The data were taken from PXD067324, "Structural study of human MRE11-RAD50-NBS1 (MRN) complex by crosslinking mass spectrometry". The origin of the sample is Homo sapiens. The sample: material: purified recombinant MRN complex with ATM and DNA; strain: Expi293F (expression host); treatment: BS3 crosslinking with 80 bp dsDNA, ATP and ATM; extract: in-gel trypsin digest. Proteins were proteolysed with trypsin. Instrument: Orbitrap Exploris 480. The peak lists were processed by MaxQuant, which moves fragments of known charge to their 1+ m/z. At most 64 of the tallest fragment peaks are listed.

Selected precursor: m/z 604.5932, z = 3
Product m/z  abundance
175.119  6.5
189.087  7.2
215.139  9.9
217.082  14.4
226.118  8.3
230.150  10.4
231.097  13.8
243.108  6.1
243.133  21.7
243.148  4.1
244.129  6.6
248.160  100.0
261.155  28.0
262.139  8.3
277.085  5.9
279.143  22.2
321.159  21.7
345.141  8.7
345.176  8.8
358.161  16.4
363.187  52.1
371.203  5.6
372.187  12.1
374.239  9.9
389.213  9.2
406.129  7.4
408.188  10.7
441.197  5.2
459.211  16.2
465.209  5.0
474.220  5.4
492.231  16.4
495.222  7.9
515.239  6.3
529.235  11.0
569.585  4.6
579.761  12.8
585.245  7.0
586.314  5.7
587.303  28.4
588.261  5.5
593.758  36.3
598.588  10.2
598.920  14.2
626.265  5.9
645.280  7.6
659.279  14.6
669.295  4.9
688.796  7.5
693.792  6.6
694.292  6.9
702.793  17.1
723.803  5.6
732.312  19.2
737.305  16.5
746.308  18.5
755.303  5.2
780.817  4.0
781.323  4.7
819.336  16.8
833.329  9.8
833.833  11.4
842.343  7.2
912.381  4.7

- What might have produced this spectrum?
  RERDEENQEMSSC[Propionamide]K, 90%

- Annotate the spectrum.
  279.14 is b4++, 321.16 is y2, 408.19 is y3, 465.21 is b7++, 495.22 is y4, 529.24 is b8++, 585.25 is b9-NH3++, 593.76 is b9++, 598.59 is precursor-H2O+++, 598.92 is precursor-NH3+++, 626.27 is y5, 659.28 is b10++, 669.30 is b5-NH3, 693.79 is b11-H2O++, 694.29 is b11-H2O++ iso1, 702.79 is b11++, 737.31 is y6-H2O, 746.31 is b12++, 755.30 is y6, 819.34 is y13-H2O++, 833.33 is b13++, 833.83 is b13++ iso1, 912.38 is b7-NH3

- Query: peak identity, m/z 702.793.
  The ion observed at m/z 702.793 is b11++. It represents the first 11 residues (RERDEENQEMS), charge 2+.

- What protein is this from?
  Nibrin (NBN, O60934), residues 466 to 479.